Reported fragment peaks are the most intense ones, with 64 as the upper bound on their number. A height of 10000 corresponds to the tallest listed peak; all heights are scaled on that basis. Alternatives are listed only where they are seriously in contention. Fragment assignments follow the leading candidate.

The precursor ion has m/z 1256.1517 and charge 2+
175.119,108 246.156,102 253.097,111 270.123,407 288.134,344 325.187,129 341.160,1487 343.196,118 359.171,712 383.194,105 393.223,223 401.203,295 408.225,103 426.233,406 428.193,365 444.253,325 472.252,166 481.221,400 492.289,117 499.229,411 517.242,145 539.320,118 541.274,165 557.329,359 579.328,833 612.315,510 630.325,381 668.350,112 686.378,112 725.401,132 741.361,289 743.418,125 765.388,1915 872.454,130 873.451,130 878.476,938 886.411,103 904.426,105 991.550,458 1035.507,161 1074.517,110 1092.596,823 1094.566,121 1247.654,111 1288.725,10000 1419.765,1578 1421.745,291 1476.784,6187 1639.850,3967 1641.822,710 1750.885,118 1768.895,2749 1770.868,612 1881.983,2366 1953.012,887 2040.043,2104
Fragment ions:
mz,ion
175.119,y1
246.156,y2
393.223,y3
492.289,y4
579.328,y5
765.388,y7
878.476,y8
991.550,y9
1092.596,y10
1288.725,y12
1419.765,y13
1476.784,y14
1639.850,y15
1768.895,y16
1881.983,y17
1953.012,y18
2040.043,y19
288.134,b2
359.171,b3
472.252,b4
630.325,b6
743.418,b7
872.454,b8
1035.507,b9
1750.885,y16-H2O
270.123,b2-H2O
341.160,b3-H2O
541.274,b5-H2O
612.315,b6-H2O
725.401,b7-H2O
1074.517,b10-H2O
1247.654,precursor-NH3^2+
343.196,int(AISA)
401.203,int(SALE)
873.451,b8 M+1
Match: WTAISALEYGMPVTLIGESVFAR (99%)
Precursor error: +0.4 ppm
Explained intensity: 88%
Bonds covered: 19 of 22
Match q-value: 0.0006
Measured neutral mass: 2510.289 Da
Order not fixed by the main ion series: W1-T2, P12-V13, G17-E18

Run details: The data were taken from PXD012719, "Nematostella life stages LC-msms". Species: Nematostella vectensis. The digest was prepared with trypsin. Source instrument: Q Exactive. Processing: isotope clusters collapsed and converted to charge 1; other peaks left as measured.